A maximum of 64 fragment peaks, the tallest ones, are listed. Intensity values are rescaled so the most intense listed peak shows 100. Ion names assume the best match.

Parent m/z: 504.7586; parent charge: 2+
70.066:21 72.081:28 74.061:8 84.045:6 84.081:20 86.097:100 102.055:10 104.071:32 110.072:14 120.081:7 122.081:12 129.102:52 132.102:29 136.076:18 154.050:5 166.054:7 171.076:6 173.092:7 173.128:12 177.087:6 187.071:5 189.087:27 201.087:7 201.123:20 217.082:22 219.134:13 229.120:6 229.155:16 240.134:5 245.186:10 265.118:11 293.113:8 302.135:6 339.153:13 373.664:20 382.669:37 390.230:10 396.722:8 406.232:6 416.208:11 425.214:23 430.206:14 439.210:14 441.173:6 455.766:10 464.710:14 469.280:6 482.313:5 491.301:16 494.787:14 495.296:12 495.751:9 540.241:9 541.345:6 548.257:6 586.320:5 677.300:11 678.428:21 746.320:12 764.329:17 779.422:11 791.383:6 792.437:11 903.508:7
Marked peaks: y1+ at 132.102; y2+ at 245.186; y4+ at 469.280; y7+ at 792.437; y7++ at 396.722; b2+ at 217.082; b4+ at 441.173; b5+ at 540.241; b6+ at 677.300; b6++ at 339.153; b7+ at 764.329; b7++ at 382.669; b8++ at 439.210; b7-H2O+ at 746.320; b7-H2O++ at 373.664; b8-H2O++ at 430.206; a2+ at 189.087; precursor-H2O++ at 495.751; SL-CO internal at 173.128; SL internal at 201.123; immonium V at 72.081; immonium E-H2O at 84.045; immonium L/I at 86.097; immonium E at 102.055; immonium H at 110.072
First choice: SESHVHSLL [near certain]
Modifications: none; Elemental formula: C43H69N13O15; Monoisotopic mass: 1007.5036 Da; Bonds covered: 6 of 8; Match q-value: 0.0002; Observed mass: 1007.503 Da; Order taken from the database: S1-E2, S3-H4

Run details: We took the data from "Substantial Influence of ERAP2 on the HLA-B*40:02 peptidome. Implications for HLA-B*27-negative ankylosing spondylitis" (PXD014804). Sample source (organism): Homo sapiens. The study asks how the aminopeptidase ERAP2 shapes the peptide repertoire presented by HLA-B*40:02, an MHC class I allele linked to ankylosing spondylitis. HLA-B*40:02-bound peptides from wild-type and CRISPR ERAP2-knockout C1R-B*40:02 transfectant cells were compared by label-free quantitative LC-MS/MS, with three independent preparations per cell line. Sample details: strain: HMy2.C1R transfected with HLA-B*40:02; material: B lymphoblastoid cells; extract: HLA class I-bound peptides (W6/32 immunoaffinity, acid elution). Enzyme field: none; sample not digested. MS/MS on Q Exactive, fragmentation by HCD.